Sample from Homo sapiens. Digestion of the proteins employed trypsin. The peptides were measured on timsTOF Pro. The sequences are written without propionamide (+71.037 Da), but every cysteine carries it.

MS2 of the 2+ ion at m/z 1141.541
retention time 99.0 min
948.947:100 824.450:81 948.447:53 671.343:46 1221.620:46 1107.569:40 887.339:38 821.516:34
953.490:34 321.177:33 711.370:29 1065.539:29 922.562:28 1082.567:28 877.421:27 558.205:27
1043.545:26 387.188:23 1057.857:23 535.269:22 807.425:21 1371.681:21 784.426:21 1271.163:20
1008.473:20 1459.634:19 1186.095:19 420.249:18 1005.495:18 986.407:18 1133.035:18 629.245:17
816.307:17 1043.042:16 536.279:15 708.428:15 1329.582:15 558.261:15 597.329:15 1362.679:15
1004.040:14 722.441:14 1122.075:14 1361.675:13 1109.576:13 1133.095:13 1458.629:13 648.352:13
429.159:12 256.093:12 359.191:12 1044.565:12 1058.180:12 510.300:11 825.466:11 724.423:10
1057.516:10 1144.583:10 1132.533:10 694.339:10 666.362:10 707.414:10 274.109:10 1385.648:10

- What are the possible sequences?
  ASDLPLNIECFMNDLDVSSK
Posterior probability: 0.99
Other candidates: n/a

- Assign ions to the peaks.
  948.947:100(y16++ iso1) 824.450:81(b8+) 948.447:53(y16++) 671.343:46(n/a) 1221.620:46(n/a) 1107.569:40(n/a) 887.339:38(n/a) 821.516:34(n/a)
953.490:34(b9+) 321.177:33(y3+) 711.370:29(b7+) 1065.539:29(n/a) 922.562:28(n/a) 1082.567:28(n/a) 877.421:27(y8+) 558.205:27(n/a)
1043.545:26(n/a) 387.188:23(b4+) 1057.857:23(n/a) 535.269:22(y5+) 807.425:21(b8-NH3+) 1371.681:21(n/a) 784.426:21(n/a) 1271.163:20(n/a)
1008.473:20(y9+) 1459.634:19(y12+ iso1) 1186.095:19(n/a) 420.249:18(y4+) 1005.495:18(n/a) 986.407:18(n/a) 1133.035:18(prec-NH3++) 629.245:17(n/a)
816.307:17(n/a) 1043.042:16(n/a) 536.279:15(n/a) 708.428:15(n/a) 1329.582:15(y11+) 558.261:15(n/a) 597.329:15(b6+) 1362.679:15(n/a)
1004.040:14(n/a) 722.441:14(n/a) 1122.075:14(n/a) 1361.675:13(n/a) 1109.576:13(n/a) 1133.095:13(n/a) 1458.629:13(y12+) 648.352:13(y6+)
429.159:12(n/a) 256.093:12(b3-H2O+) 359.191:12(a4+) 1044.565:12(n/a) 1058.180:12(n/a) 510.300:11(n/a) 825.466:11(n/a) 724.423:10(n/a)
1057.516:10(n/a) 1144.583:10(n/a) 1132.533:10(prec-H2O++) 694.339:10(b7-NH3+) 666.362:10(n/a) 707.414:10(n/a) 274.109:10(n/a) 1385.648:10(n/a)

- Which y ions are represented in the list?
  y3, y4, y5, y6, y8, y9, y11, y12 and y16.

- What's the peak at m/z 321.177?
  m/z: 321.177 | Ion: y3+ | Description: the last 3 residues (SSK), charge 1+

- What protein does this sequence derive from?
  Heat shock 70 kDa protein 4L (HSPA4L, O95757), residues 281 to 300.